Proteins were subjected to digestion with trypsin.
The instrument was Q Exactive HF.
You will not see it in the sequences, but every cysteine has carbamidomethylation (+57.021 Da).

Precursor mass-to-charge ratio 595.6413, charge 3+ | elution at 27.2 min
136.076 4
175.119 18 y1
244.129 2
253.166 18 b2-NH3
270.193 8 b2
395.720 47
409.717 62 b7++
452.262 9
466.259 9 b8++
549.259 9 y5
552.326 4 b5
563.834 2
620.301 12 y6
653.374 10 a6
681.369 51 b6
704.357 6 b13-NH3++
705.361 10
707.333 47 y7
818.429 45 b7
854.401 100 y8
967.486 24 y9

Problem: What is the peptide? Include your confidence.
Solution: IRPGQEHIFSASTGER (99%)

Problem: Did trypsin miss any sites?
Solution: No site was missed.